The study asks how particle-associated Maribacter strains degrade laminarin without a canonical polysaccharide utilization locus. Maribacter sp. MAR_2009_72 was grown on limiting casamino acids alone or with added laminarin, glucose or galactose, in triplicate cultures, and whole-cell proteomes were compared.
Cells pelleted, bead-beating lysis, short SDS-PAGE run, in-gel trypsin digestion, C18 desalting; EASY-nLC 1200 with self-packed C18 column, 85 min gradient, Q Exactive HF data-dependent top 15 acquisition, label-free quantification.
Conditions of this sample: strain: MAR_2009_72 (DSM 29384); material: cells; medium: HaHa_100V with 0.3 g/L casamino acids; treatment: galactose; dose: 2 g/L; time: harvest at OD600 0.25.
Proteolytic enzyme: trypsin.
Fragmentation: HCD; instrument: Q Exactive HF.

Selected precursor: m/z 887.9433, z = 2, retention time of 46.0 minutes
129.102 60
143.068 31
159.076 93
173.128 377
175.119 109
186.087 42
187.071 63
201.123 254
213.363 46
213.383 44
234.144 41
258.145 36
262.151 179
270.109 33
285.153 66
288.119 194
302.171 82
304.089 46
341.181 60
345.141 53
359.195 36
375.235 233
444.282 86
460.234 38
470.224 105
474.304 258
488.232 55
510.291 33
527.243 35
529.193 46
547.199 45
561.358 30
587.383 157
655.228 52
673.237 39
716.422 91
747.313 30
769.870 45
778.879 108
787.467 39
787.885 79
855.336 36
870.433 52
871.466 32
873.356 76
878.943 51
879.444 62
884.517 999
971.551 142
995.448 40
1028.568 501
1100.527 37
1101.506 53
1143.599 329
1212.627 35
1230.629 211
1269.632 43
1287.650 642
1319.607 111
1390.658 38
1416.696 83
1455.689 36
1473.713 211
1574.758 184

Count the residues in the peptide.
It has 18 residues.

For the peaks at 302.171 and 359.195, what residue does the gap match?
They sit 57.024 apart, and that matches glycine (G) (residue mass 57.021).

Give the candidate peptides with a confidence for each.
TVTGEGSDGSPAEIVISR
Confidence in the match: very high, 99%
Other possibilities: -

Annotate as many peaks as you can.
159.076 → internal-TG
173.128 → a2
175.119 → y1
187.071 → internal-GE
201.123 → b2
258.145 → internal-VTG
262.151 → y2
270.109 → internal-TGE-H2O
288.119 → internal-TGE
302.171 → b3
341.181 → b4-H2O
345.141 → internal-TGEG
359.195 → b4
375.235 → y3
470.224 → b5-H2O
474.304 → y4
488.232 → b5
510.291 → internal-PAEIV
527.243 → b6-H2O
587.383 → y5
716.422 → y6
747.313 → b8
778.879 → y16-H2O^2
787.467 → y7
787.885 → y16^2
873.356 → b10-H2O
878.943 → precursor-H2O^2
879.444 → precursor-H2O^2 iso1
884.517 → y8
971.551 → y9
1028.568 → y10
1143.599 → y11
1212.627 → y12-H2O
1230.629 → y12
1269.632 → y13-H2O
1287.650 → y13
1416.696 → y14
1473.713 → y15
1574.758 → y16

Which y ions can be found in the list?
y1, y2, y3, y4, y5, y6, y7, y8, y9, y10, y11, y12, y13, y14, y15 and y16.

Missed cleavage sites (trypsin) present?
The peptide contains none.

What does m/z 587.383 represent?
What appears at m/z 587.383 is y5, namely the last 5 residues (IVISR), charge 1+.

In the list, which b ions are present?
b2, b3, b4, b5 and b8.